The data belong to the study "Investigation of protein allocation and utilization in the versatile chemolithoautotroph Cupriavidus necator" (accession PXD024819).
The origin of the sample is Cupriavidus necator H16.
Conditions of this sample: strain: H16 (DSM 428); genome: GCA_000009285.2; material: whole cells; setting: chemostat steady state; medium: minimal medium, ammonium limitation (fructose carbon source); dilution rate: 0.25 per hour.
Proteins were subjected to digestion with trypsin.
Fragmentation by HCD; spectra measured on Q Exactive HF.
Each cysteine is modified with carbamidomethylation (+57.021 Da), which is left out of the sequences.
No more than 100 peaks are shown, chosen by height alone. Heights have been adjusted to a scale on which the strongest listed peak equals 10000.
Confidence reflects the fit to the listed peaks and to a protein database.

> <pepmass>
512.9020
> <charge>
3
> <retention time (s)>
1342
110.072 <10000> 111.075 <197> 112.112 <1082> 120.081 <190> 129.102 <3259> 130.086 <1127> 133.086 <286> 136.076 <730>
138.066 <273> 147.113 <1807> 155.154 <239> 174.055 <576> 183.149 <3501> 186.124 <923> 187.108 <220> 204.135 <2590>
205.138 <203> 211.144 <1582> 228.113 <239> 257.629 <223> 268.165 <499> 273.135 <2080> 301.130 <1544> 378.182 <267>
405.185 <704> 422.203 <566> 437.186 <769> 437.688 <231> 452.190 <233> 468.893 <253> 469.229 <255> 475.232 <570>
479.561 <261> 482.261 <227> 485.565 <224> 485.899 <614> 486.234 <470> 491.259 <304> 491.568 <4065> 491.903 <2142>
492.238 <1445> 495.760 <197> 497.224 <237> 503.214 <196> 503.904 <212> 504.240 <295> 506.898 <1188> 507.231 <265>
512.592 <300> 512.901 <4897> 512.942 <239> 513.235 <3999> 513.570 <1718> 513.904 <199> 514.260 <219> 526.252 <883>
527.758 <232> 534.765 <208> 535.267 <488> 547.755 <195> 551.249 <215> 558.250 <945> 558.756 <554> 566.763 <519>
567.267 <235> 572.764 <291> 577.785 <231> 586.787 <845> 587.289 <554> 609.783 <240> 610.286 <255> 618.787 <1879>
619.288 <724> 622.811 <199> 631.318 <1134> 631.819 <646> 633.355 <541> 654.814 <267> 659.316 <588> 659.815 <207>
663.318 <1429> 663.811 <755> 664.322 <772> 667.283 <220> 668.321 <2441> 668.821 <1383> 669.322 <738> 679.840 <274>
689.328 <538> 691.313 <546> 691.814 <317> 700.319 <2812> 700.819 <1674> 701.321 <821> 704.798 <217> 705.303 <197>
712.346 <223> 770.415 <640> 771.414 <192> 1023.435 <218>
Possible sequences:
1) HYGRPM(+15.99)DIEW(+31.99)GK 90%
Modifications: oxidation on M6 and dioxidation on W10
Bonds covered: 8 of 11
Source protein: Phosphoenolpyruvate synthase (ppsA, Q0KA33)
Position in protein: 313-324
Organism: Cupriavidus necator
Precursor neutral mass: 1535.684 Da
Ions assigned:
110.072 immonium H
111.075 immonium H 13C
129.102 y1-H2O
130.086 y1-NH3
136.076 immonium Y
147.113 y1
186.124 y2-H2O
187.108 y2-NH3
204.135 y2
205.138 y2 13C
257.629 b4++
273.135 a2
301.130 b2
422.203 y3
437.186 b7++
437.688 b7++ 13C
491.568 precursor-CH4SO+++
491.903 precursor-CH4SO+++ 13C
492.238 precursor-CH4SO+++ 13C2
497.224 b4-NH3
503.214 y8-H2O++
506.898 precursor-H2O+++
507.231 precursor-H2O+++ 13C
512.901 precursor+++
513.235 precursor+++ 13C
513.570 precursor+++ 13C2
513.904 precursor+++ 13C3
551.249 y4
558.250 b9++
558.756 b9++ 13C
586.787 y10-CH4SO++
587.289 y10-CH4SO++ 13C
609.783 y10-H2O++
610.286 y10-H2O++ 13C
618.787 y10++
619.288 y10++ 13C
667.283 b10++
668.321 y11-CH4SO++
668.821 y11-CH4SO++ 13C
669.322 y11-CH4SO++ 13C2
691.313 y11-H2O++
691.814 y11-H2O++ 13C
700.319 y11++
700.819 y11++ 13C
701.321 y11++ 13C2
1023.435 y8